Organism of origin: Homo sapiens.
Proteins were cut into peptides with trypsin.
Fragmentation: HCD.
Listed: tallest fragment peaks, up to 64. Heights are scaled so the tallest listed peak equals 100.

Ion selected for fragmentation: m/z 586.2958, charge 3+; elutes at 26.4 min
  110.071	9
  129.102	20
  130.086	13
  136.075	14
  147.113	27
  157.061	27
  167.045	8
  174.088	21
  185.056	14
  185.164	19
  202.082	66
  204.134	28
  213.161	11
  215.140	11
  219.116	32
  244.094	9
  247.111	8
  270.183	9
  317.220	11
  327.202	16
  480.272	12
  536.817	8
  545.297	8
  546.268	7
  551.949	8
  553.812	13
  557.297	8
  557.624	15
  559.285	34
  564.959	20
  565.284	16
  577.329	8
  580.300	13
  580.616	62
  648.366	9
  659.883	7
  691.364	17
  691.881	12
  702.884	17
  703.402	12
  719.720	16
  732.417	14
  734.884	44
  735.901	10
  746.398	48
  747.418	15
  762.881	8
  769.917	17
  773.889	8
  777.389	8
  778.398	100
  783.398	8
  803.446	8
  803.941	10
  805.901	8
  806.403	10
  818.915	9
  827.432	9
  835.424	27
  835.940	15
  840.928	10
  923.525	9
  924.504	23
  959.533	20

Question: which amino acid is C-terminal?
Lysine (K)

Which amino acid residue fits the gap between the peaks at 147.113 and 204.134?
The step is 57.021; glycine (G) has residue mass 57.021 and matches it.

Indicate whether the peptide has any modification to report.
Yes - oxidation on M6.

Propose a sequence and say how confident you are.
SNSSFM(ox)SRERELLGK (0.99)

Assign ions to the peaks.
y1-H2O 129.102, y1-NH3 130.086, y1 147.113, a2 174.088, b2-NH3 185.056, b2 202.082, y2 204.134, y3 317.220, precursor-CH4SO^3 564.959, precursor-NH3^3 580.616, y11^2 691.364, y12-CH4SO^2 702.884, y12^2 734.884, y13-CH4SO^2 746.398, y13^2 778.398, y14^2 835.424

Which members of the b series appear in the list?
b2.

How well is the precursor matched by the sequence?
The theoretical value, m/z 586.2931, yields a relative error of +4.7 ppm.

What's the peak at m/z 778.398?
The ion y13^2 accounts for m/z 778.398: the last 13 residues (SSFMSRERELLGK), charge 2+.

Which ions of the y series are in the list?
y1, y2, y3, y11, y12, y13 and y14.